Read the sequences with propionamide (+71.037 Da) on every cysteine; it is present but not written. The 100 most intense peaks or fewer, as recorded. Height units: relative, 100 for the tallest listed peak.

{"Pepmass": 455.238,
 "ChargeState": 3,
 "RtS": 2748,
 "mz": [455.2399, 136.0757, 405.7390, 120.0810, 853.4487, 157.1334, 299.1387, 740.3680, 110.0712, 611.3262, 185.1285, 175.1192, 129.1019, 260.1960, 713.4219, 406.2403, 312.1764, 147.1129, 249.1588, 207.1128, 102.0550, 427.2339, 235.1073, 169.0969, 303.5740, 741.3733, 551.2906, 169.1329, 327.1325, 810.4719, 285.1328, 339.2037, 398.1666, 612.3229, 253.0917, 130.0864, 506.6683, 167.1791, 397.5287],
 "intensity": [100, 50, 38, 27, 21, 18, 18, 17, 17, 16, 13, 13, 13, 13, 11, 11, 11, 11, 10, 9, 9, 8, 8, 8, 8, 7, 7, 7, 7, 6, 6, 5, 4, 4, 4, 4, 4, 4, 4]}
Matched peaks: 455.2399 [prec+++], 136.0757 [immonium Y], 853.4487 [y7], 157.1334 [a2], 299.1387 [internal-YY-CO], 740.3680 [y6], 110.0712 [immonium H], 611.3262 [y5], 185.1285 [b2], 175.1192 [y1], 312.1764 [y2], 207.1128 [internal-AY-CO], 102.0550 [immonium E], 427.2339 [y7++], 235.1073 [internal-AY], 741.3733 [y6 isotope], 327.1325 [internal-YY]
Proposed sequence: IAYYIEGIEHR - 99%
PTMs: none
Intensity explained: 62%
Cleavages seen: 6 of 10
Residues the ladder does not order: I1-A2, G7-E9

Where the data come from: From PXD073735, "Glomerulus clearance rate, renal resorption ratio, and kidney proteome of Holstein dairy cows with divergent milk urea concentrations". The sample was taken from Bos taurus. Recorded for this sample: strain: German Holstein; material: kidney cortex and medulla; medium: total mixed ration, 15% crude protein. Protease for the digest: trypsin. These spectra were measured on Q Exactive HF.